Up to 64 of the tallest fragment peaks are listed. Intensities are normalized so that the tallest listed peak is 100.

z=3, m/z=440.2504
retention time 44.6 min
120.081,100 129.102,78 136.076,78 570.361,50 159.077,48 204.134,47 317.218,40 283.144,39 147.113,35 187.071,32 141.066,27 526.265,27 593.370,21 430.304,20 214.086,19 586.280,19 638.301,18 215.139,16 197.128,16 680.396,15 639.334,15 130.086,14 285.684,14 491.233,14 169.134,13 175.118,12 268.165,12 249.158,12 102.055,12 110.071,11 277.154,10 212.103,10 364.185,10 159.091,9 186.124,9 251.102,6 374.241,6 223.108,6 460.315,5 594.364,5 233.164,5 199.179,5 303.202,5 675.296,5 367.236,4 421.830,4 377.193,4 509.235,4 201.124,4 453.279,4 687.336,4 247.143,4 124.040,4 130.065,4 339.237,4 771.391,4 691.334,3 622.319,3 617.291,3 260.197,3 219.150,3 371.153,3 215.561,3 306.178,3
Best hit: GEKPNLSYIIGK [0.99]
Modifications: none; Share of listed intensity explained: 49%; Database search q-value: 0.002; Protein match: Complement C3 (C3, P01024); Location: 1613-1624; Neutral mass: 1317.729 Da; Peptide ends: one end was not made by the enzyme; Order taken from the database: G1-E2, K3-N5
Annotation: Imm-E = 102.055, y1-H2O = 129.102, y1-NH3 = 130.086, Imm-Y = 136.076, y1 = 147.113, a2 = 159.077, y2-H2O = 186.124, b2 = 187.071, y2 = 204.134, y3 = 317.218, int. LSY = 364.185, y4 = 430.304, int. KPNL = 453.279, b5-NH3 = 509.235, b5 = 526.265, y5 = 593.370, b6-NH3 = 622.319, b6 = 639.334, y6 = 680.396

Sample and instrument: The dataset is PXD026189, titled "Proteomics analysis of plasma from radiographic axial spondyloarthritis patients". Species: Homo sapiens. Sample conditions: material: depleted plasma; time: baseline; treatment: none (pre-treatment); clinical group: axial spondyloarthritis, non-responder. Proteins were subjected to digestion with trypsin. Instrument: Q Exactive HF.